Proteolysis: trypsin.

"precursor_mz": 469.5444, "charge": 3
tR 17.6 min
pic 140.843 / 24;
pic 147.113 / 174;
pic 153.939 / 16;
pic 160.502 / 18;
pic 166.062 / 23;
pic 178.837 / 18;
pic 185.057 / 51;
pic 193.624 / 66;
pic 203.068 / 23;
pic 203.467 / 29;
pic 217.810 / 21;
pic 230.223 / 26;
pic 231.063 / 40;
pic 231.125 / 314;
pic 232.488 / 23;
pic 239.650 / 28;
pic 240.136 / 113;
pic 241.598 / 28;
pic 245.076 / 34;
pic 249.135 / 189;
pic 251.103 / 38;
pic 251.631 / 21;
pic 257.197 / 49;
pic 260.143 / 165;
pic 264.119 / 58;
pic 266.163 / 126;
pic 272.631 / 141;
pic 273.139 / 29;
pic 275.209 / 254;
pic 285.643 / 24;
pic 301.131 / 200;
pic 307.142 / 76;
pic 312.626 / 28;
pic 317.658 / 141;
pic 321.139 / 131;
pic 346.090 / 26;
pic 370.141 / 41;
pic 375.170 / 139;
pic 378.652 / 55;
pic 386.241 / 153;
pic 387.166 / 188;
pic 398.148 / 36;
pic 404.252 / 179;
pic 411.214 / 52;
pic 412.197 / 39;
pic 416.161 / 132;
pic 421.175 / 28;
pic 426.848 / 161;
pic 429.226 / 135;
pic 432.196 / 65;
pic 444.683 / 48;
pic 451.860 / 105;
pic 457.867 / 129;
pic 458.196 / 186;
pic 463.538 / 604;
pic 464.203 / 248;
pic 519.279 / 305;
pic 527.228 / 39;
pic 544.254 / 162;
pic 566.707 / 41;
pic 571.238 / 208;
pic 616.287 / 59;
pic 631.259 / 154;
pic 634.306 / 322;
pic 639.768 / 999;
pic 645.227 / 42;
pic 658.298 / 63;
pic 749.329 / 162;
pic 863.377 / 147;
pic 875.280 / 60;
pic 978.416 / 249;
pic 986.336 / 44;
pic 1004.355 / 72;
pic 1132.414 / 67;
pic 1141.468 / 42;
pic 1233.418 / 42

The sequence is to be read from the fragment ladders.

Precursor (3+) at m/z 469.5444: neutral mass 1405.611 Da.

y ladder, read from the C-terminal end, beginning with water plus a proton (19.018):
y1 147.113: +128.095 = K
y2 275.209: +128.096 = K
y3 404.252: +129.043 = E
y4 519.279: +115.027 = D
y5 634.306: +115.027 = D
y6 749.329: +115.023 = D
y7 863.377: +114.048 = N
y9 1141.468: +278.091 = a gap that could be D + Y, or F + M, or M + M(+15.99)
MH+ - last y ion: 265.15 = a gap that could be H + K

The b ions, taken from the N-terminus, build up from a proton (1.007):
b2 266.163: +265.156 = a gap that could be H + K
b3 429.226: +163.063 = Y
b4 544.254: +115.028 = D
b5 658.298: +114.044 = N
b? 1132.414: +474.116 = an open gap
Mass difference, last b ion to MH+ minus H2O: 256.19 = maybe K + K

Putting the steps together: <gap 265.156>YDNDDDEKK. This is not a full sequence.

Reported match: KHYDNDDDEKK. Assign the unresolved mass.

265.156 Da is KH, whose residues add up to 265.154.
The peptide's calculated mass is 1405.611 Da.

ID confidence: 99%
Peak annotations: {"147.113": "y1", "275.209": "y2", "404.252": "y3", "519.279": "y4", "260.143": "y4(2+)", "634.306": "y5", "317.658": "y5(2+)", "749.329": "y6", "375.170": "y6(2+)", "863.377": "y7", "432.196": "y7(2+)", "1141.468": "y9", "571.238": "y9(2+)", "639.768": "y10(2+)", "426.848": "y10(3+)", "266.163": "b2", "429.226": "b3", "544.254": "b4", "272.631": "b4(2+)", "658.298": "b5", "387.166": "b6(2+)", "444.683": "b7(2+)", "1132.414": "b9", "257.197": "y2-18", "386.241": "y3-18", "193.624": "y3-18(2+)", "251.631": "y4-17(2+)", "631.259": "y10-17(2+)", "249.135": "b2-17", "411.214": "b3-18", "412.197": "b3-17", "527.228": "b4-17", "264.119": "b4-17(2+)", "321.139": "b5-17(2+)", "378.652": "b6-17(2+)", "463.538": "p-18(3+)", "203.068": "internal DD-28", "231.063": "internal DD", "245.076": "internal DE", "301.131": "internal HY", "346.090": "internal DDD", "416.161": "internal HYD"}